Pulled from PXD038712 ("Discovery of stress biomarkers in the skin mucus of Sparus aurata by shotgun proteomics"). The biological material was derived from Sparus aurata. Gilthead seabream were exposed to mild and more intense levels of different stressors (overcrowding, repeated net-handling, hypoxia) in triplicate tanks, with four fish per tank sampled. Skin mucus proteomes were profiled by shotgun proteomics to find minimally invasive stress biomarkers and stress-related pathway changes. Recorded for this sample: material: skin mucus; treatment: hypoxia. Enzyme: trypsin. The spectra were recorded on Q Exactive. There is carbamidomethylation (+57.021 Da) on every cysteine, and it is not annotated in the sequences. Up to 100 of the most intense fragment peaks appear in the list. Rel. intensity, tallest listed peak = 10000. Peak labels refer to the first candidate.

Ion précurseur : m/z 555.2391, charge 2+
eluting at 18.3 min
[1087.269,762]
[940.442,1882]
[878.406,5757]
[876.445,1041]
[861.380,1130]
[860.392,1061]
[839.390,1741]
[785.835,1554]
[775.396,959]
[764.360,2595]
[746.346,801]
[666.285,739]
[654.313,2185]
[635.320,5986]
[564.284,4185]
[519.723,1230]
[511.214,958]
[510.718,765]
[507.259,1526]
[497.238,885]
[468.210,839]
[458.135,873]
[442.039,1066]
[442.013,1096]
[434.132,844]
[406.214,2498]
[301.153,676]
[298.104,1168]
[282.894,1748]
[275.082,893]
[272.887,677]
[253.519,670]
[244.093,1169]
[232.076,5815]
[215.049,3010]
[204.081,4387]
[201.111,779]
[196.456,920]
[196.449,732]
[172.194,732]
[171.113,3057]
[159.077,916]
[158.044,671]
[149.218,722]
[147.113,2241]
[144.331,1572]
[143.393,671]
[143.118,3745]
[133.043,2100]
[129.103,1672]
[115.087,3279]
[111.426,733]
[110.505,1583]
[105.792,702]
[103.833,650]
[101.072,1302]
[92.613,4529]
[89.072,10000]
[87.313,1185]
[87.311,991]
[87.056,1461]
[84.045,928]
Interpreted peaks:
84.045,immonium E-18
87.056,immonium N
129.103,y(1)-18
133.043,immonium C(cam)
147.113,y(1)
204.081,a(2)
232.076,b(2)
406.214,y(3)
458.135,b(4)-17
507.259,y(4)
510.718,y(9)-18^2
511.214,y(9)-17^2
519.723,y(9)^2
564.284,y(5)
635.320,y(6)
746.346,y(7)-18
764.360,y(7)
860.392,y(8)-18
861.380,y(8)-17
878.406,y(8)
Sequence: ACNEAGTCVK
Confidence: high
Mods: only the fixed ones
Chemical formula: C42H72N14O17S2
Calculated mass: 1108.4641 Da
Mass error: -0.4 ppm
Explained intensity: 42%
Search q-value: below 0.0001
Order taken from the database: C8-V9